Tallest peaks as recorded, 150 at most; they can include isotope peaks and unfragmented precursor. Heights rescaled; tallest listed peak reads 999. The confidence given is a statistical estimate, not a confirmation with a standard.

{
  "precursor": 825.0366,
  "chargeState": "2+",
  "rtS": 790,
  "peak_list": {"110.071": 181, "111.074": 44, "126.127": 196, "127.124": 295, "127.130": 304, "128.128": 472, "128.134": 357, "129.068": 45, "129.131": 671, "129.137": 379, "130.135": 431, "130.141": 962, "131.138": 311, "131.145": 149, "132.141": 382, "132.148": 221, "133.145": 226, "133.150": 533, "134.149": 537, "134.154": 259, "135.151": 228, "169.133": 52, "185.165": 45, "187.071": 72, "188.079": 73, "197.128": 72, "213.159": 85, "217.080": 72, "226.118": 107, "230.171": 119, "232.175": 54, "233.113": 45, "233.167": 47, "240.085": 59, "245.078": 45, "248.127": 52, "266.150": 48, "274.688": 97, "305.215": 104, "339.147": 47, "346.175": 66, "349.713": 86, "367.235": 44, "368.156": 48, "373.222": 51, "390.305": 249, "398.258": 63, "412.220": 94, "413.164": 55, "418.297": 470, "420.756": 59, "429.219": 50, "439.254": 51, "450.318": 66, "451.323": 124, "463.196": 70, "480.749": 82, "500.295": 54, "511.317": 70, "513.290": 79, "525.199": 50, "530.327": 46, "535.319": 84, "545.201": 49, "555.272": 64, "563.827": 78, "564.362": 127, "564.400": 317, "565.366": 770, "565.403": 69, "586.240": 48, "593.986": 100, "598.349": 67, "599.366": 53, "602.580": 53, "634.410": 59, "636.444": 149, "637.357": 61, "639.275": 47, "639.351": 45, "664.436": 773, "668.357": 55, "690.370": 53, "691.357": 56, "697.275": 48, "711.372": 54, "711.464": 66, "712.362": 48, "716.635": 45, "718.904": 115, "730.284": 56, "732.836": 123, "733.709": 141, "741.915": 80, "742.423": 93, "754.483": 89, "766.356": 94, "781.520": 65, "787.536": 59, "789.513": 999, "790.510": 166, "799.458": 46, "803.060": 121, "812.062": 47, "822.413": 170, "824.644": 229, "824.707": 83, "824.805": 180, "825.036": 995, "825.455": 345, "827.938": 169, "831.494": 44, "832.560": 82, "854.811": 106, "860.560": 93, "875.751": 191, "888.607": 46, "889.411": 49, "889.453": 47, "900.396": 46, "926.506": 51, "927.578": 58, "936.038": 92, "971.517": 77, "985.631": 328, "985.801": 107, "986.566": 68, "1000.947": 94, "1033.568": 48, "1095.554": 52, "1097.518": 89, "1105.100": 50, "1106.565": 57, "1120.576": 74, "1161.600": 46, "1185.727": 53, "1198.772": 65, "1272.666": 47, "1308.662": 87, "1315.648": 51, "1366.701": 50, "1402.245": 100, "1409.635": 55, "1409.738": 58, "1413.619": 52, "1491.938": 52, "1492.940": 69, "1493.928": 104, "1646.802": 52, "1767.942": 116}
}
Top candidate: (tmtpro)-IFVPVPQLK(tmtpro)
Conf.: 0.98
Mass error: +0.8 ppm; Explained intensity: 59%; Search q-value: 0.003; Source protein: Small ribosomal subunit protein eS7 (RPS7, P62081); Location: 62-70
What each peak is:
126.127	tag reporter
127.124	tag reporter
127.130	tag reporter
128.128	tag reporter
128.134	tag reporter
129.131	tag reporter
129.137	tag reporter
130.135	tag reporter
130.141	tag reporter
131.138	tag reporter
131.145	tag reporter
132.141	tag reporter
132.148	tag reporter
133.145	tag reporter
133.150	tag reporter
134.149	tag reporter
134.154	tag reporter
135.151	tag reporter
305.215	whole tag
390.305	a1
418.297	b1
451.323	y1
564.400	y2
565.366	b2
565.403	y2 iso1
636.444	a3
664.436	b3
789.513	y4
790.510	y4 iso1
825.036	parent^2
832.560	a5
860.560	b5
985.631	y6
1198.772	b8

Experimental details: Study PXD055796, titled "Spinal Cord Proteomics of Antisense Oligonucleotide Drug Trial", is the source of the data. Material from Homo sapiens was analysed. Recorded for this sample: run type: fraction series; material: spinal cord tissue; extract: high-pH reversed-phase peptide fraction; fraction: 54. Cleavage enzyme: trypsin. Recorded with HCD fragmentation (instrument: Orbitrap Astral).